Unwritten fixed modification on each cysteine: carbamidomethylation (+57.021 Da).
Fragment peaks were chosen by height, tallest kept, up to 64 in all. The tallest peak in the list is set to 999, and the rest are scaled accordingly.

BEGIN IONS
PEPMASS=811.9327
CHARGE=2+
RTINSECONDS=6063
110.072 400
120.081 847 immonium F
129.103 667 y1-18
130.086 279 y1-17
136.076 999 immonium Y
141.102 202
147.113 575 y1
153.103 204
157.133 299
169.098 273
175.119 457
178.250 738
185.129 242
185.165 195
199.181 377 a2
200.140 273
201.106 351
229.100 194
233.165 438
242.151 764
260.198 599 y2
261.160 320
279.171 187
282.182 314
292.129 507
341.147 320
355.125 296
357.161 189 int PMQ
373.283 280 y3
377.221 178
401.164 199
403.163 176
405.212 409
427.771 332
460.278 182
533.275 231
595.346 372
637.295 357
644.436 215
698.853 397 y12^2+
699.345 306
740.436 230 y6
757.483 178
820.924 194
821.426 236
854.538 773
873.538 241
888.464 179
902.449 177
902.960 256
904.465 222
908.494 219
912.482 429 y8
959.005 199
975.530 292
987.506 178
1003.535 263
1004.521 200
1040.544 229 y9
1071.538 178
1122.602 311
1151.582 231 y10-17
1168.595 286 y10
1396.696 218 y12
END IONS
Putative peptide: LLPMQQGDFYGILK
Confidence: 0.99
Chemical formula: C76H119N17O20S
Monoisotopic mass: 1621.8538 Da
Intensity explained: 32%
Residues whose order the peaks leave open: P3-M4, G7-D8, F9-G11
Another precursor seems to contribute: LQEEHPGLVIAGTTHGYLGPDAMPALLAEIK, 4+, precursor 811.18. Ions: b2 242.151, y4 460.278, b5 637.295, y7 757.483, y8 854.538

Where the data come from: Source organism: Moorella thermoacetica ATCC 39073. Recorded for this sample: strain: ATCC 39073. The sample was digested using trypsin. Setup: Orbitrap Fusion Lumos, HCD.